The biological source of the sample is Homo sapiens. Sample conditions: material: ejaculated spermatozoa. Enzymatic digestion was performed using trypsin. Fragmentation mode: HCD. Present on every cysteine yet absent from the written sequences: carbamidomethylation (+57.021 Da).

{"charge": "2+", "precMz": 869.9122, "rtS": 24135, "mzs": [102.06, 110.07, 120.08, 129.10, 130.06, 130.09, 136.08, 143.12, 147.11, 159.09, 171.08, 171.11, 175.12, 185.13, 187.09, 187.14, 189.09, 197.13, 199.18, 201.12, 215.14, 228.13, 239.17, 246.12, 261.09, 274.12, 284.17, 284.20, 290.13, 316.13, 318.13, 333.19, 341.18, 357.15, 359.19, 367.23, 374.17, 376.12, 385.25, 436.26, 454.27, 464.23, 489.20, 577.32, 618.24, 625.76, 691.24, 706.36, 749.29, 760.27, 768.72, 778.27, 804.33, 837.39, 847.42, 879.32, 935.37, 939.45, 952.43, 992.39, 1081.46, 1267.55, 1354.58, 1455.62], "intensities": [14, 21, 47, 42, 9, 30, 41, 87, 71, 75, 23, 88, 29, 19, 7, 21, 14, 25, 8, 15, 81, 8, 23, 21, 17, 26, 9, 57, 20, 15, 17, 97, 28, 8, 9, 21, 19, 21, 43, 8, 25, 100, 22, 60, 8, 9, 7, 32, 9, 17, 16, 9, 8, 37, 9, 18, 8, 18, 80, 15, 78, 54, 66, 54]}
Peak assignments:
147.11 → y1 +K
333.19 → y2 +W
464.23 → y3 +M
577.32 → y4 +I
706.36 → y5 +E
837.39 → y6 +M
952.43 → y7 +D
1081.46 → y8 +E
1267.55 → y9 +W
1354.58 → y10 +S
1455.62 → y11 +T
171.11 → b2 +GL
284.20 → b3 +I
385.25 → b4 +T
129.10 → y1-H2O
130.09 → y1-NH3
625.76 → y9-NH3++
367.23 → b4-H2O
454.27 → b5-H2O
143.12 → a2
171.08 → int TS-H2O
187.14 → int IT-CO
189.09 → int TS
197.13 → int IT-H2O
215.14 → int IT
246.12 → int SW-CO
261.09 → int ME
274.12 → int SW
290.13 → int MW-CO
316.13 → int WE
318.13 → int MW
374.17 → int MEI
376.12 → int EDM
489.20 → int DMEI
102.06 → E immonium
159.09 → W immonium
Peptide call: GLITSWEDMEIMWK [0.99]
PTMs: none | Molecular formula: C79H119N17O23S2 | Intensity explained: 78% | Cleavages seen: 12 of 13 | Taxon: Homo sapiens | Order not shown by the fragments: G1-L2